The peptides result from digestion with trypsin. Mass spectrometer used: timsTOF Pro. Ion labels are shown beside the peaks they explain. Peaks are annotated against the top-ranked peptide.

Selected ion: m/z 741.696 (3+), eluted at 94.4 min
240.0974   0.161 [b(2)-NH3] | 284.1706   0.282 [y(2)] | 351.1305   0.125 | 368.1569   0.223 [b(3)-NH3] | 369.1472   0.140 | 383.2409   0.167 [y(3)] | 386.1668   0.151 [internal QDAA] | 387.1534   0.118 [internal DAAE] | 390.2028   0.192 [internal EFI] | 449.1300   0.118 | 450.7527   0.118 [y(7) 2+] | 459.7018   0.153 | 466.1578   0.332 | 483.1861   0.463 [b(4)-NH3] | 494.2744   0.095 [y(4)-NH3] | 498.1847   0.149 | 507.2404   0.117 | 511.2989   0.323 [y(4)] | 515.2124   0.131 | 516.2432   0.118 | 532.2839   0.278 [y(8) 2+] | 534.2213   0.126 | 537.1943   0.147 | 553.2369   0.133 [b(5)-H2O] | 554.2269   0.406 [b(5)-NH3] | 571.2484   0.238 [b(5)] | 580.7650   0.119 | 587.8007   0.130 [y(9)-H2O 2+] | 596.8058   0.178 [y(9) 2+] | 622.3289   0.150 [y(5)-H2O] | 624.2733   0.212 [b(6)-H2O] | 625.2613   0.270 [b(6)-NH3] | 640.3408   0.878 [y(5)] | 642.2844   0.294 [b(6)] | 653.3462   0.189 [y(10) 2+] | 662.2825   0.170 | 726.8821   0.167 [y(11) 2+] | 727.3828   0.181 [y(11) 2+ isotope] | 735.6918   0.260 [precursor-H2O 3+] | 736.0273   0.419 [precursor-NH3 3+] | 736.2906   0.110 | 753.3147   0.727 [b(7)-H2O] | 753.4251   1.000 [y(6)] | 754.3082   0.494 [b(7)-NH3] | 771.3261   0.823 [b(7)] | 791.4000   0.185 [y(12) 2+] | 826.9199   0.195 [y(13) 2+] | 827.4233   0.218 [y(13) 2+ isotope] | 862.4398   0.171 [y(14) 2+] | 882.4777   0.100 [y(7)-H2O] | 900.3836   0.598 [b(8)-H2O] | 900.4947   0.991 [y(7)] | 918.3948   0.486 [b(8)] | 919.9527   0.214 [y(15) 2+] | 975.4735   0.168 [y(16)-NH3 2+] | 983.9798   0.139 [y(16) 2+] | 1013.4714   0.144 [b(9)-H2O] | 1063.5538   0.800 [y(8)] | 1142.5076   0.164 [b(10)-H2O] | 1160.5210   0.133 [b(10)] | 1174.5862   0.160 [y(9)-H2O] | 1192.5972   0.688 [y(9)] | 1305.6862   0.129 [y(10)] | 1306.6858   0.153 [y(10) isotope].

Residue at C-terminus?
It is lysine (K).

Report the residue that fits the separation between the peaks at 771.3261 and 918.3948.
Gap 147.0687: phenylalanine (F), residue mass 147.0684.

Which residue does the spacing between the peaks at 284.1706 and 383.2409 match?
The difference is 99.0703, which corresponds to valine (V), residue mass 99.0684.

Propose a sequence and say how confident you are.
QQQDAAEFIEYFLEQVHK (near certain, 99%)

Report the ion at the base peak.
The signal at m/z 753.4251 is annotated y(6): the last 6 residues (LEQVHK), charge 1+.